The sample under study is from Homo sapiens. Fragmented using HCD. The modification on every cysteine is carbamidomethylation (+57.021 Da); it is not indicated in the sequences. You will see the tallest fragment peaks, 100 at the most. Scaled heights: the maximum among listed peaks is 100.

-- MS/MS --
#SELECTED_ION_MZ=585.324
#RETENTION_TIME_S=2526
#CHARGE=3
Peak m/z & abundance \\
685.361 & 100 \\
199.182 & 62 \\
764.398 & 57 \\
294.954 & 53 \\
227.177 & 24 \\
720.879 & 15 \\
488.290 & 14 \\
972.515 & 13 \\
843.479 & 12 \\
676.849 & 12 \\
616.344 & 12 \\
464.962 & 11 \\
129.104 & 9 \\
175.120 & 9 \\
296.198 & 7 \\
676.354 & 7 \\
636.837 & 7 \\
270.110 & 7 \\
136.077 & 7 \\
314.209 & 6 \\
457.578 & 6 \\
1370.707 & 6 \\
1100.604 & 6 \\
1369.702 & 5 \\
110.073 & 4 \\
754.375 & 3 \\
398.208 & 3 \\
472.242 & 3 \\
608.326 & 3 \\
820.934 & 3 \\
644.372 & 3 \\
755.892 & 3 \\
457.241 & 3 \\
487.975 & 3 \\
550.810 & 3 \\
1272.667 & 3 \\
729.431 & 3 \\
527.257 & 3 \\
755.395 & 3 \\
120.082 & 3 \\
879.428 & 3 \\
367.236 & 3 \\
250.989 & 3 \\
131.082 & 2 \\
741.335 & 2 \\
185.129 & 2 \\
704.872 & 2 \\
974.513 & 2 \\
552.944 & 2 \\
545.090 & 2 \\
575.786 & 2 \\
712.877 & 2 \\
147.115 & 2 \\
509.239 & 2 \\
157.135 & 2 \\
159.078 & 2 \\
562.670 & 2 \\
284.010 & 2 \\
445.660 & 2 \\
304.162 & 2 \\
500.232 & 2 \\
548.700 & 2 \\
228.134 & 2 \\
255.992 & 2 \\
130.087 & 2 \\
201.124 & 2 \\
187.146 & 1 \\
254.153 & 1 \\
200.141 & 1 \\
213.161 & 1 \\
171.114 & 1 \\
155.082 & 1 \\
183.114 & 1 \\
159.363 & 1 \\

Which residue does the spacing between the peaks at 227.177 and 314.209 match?
The gap equals 87.032 and corresponds to serine (S), which has a residue mass of 87.032.

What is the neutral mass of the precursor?
Mass (neutral) 1752.950 Da, computed as (m/z − 1.00728) × 3.

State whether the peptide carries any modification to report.
No reportable modification.

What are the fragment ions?
y_1 (175.120), y_2 (304.162), y_4 (488.290), y_5 (616.344), y_6 (729.431), y_7 (843.479), y_8 (972.515), y_9 (1100.604), y_9^2 (550.810), y_10^2 (608.326), y_11 (1272.667), y_11^2 (636.837), y_12 (1369.702), y_12^2 (685.361), y_13^2 (720.879), y_14^2 (764.398), y_15^2 (820.934), b_2 (227.177), b_3 (314.209), y_12-18^2 (676.354), y_12-17^2 (676.849), y_14-18^2 (755.395), y_14-17^2 (755.892), b_3-18 (296.198), b_4-18 (367.236), a_2 (199.182), int(SA-28) (131.082), int(PG) (155.082), int(AL-28) (157.135), int(SA) (159.078), int(IS-18) (183.114), int(AL) (185.129), int(NL-28) (200.141), int(IS) (201.124), int(NL) (228.134), int(PGD) (270.110), int(PGDK) (398.208), y_12+i (1370.707)

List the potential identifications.
LISAPGDKENLQALER
Assignment confidence: 0.99
Could also be: none close

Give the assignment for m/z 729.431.
Peak m/z 729.431 -> y_6: the last 6 residues (LQALER), charge 1+.

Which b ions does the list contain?
b2 and b3.

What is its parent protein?
V-type proton ATPase subunit C 2 (ATP6V1C2, Q8NEY4), residues 6 to 21.